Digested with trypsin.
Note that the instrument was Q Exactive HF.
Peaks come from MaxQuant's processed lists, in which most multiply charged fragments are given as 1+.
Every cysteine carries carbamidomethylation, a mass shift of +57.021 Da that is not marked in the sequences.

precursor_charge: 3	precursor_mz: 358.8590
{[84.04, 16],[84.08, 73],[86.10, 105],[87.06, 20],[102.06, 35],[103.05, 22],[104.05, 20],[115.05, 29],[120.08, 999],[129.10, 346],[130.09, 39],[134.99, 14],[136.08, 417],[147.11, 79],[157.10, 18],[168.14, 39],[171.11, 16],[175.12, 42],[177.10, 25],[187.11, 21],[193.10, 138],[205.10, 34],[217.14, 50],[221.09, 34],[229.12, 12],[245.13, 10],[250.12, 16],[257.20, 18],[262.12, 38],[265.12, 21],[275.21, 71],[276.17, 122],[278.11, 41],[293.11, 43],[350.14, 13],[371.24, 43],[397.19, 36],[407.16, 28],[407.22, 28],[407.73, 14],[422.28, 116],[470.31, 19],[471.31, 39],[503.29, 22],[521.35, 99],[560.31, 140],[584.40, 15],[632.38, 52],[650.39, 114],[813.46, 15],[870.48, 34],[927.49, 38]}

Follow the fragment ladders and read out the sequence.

Precursor m/z 358.8590 at 3+ works out to 1073.555 Da neutral mass.

y series, read from the C-terminus, starting from water plus a proton (19.018):
y1 147.11: +128.09 = K
y2 275.21: +128.10 = K
y3 422.28: +147.07 = F
y4 521.35: +99.07 = V
y5 650.39: +129.04 = E
y6 813.46: +163.07 = Y
y7 870.48: +57.02 = G
y8 927.49: +57.01 = G
Delta mass, final y ion to intact peptide (MH+): 147.07 = F

Take a proton (1.007) as the start and read the b series from the N-terminus:
b2 205.10: +204.09 = a gap, perhaps F + G
b3 262.12: +57.02 = G

The peptide that matches is FGGYEVFKK, with a calculated mass of 1073.555 Da.

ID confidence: 99%
Marked peaks:
84.04: immonium E-H2O
84.08: immonium K-NH3
87.06: int GG-CO
102.06: immonium E
115.05: int GG
120.08: immonium F
129.10: y1-H2O+
130.09: y1-NH3+
136.08: immonium Y
147.11: y1+
177.10: a2+
193.10: int GY-CO
205.10: b2+
221.09: int GY
229.12: int EV
257.20: y2-H2O+
262.12: b3+
265.12: int YE-CO
275.21: y2+
276.17: int FK
278.11: int GGY
293.11: int YE
350.14: int GYE
422.28: y3+
521.35: y4+
632.38: y5-H2O+
650.39: y5+
813.46: y6+
870.48: y7+
927.49: y8+